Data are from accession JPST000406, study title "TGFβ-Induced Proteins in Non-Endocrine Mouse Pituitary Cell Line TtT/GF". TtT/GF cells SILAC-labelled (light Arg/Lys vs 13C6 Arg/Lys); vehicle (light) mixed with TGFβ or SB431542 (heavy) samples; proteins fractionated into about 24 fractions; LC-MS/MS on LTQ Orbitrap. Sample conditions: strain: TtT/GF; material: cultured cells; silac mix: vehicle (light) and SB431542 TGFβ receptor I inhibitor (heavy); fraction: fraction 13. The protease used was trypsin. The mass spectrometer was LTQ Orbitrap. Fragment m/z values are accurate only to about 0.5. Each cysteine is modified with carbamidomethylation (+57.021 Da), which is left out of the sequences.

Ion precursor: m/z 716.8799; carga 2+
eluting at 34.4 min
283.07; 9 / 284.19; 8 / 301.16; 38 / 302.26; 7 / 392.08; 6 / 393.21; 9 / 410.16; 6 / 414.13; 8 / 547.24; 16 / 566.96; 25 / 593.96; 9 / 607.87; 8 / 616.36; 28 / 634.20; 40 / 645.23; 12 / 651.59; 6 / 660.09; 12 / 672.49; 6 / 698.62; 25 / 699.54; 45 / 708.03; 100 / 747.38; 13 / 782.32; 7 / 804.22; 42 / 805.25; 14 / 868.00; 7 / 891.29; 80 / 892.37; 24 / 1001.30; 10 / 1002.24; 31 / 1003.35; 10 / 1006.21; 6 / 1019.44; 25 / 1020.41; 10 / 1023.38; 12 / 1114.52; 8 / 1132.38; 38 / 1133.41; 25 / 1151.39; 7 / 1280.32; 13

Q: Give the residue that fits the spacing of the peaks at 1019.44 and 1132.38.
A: For a gap of 112.94, the match is leucine or isoleucine (L/I), with residue mass 113.08.

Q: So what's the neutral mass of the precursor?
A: With 1.00728 as the proton mass, (m/z − 1.00728) × 2 = 1431.745 Da.

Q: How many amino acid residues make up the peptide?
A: Residues: 13.

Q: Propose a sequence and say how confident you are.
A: NSVLQSGLSHQEK(+6)
Match probability: 99%
Other candidates: none

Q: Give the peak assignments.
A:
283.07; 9 [b3-H2O] / 284.19; 8 [unassigned] / 301.16; 38 [b3] / 302.26; 7 [unassigned] / 392.08; 6 [y3-H2O] / 393.21; 9 [y3-NH3] / 410.16; 6 [y3] / 414.13; 8 [b4] / 547.24; 16 [y4] / 566.96; 25 [y10++] / 593.96; 9 [unassigned] / 607.87; 8 [unassigned] / 616.36; 28 [y11++] / 634.20; 40 [y5] / 645.23; 12 [unassigned] / 651.59; 6 [unassigned] / 660.09; 12 [y12++] / 672.49; 6 [unassigned] / 698.62; 25 [unassigned] / 699.54; 45 [unassigned] / 708.03; 100 [precursor-H2O++] / 747.38; 13 [y6] / 782.32; 7 [b8-NH3] / 804.22; 42 [y7] / 805.25; 14 [y7 isotope] / 868.00; 7 [unassigned] / 891.29; 80 [y8] / 892.37; 24 [y8 isotope] / 1001.30; 10 [y9-H2O] / 1002.24; 31 [unassigned] / 1003.35; 10 [unassigned] / 1006.21; 6 [b10-NH3] / 1019.44; 25 [y9] / 1020.41; 10 [y9 isotope] / 1023.38; 12 [b10] / 1114.52; 8 [y10-H2O] / 1132.38; 38 [y10] / 1133.41; 25 [unassigned] / 1151.39; 7 [b11] / 1280.32; 13 [b12]

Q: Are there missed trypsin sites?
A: No site was missed.

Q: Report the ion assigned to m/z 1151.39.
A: The identity of the m/z 1151.39 peak is b11: the first 11 residues (NSVLQSGLSHQ), charge 1+.

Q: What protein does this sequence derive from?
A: AMP deaminase 3 (Ampd3, O08739), residues 698 to 710.

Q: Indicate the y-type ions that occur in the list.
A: y3, y4, y5, y6, y7, y8, y9, y10, y11 and y12.